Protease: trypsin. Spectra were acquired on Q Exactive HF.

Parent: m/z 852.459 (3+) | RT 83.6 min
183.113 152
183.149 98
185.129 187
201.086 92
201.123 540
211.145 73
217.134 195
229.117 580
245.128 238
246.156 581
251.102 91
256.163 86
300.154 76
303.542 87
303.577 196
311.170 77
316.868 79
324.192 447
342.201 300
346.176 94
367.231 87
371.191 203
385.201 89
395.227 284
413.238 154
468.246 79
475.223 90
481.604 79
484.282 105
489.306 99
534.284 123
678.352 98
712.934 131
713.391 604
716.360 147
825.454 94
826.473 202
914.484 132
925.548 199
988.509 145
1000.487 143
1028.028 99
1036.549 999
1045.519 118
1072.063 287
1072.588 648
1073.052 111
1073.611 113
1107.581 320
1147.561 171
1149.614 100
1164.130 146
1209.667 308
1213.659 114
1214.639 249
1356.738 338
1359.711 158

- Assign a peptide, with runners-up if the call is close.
  EVLAAPFTEQIFHFVIPALADAR
Certainty: 99%

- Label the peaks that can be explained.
  internal-IP-CO: 183.149
internal-LA: 185.129
a2: 201.123
internal-IP: 211.145
internal-PF-CO: 217.134
b2: 229.117
internal-PF: 245.128
y2: 246.156
internal-LAA: 256.163
internal-LAD: 300.154
b3-H2O: 324.192
b3: 342.201
internal-PFT: 346.176
internal-EQI: 371.191
b4-H2O: 395.227
b4: 413.238
internal-PALAD: 468.246
y7: 713.391
internal-PFTEQI: 716.360
y8: 826.473
y16(2+): 914.484
y9: 925.548
y18-NH3(2+): 1028.028
y18(2+): 1036.549
y19(2+): 1072.063
y20(2+): 1107.581
y21(2+): 1164.130
y11: 1209.667
y22(2+): 1213.659
y12: 1356.738

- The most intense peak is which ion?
  The signal at m/z 1036.549 corresponds to y18(2+), namely the last 18 residues (PFTEQIFHFVIPALADAR), charge 2+.

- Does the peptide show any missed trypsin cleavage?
  No site was missed.

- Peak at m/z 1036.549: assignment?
  What appears at m/z 1036.549 is y18(2+), namely the last 18 residues (PFTEQIFHFVIPALADAR), charge 2+.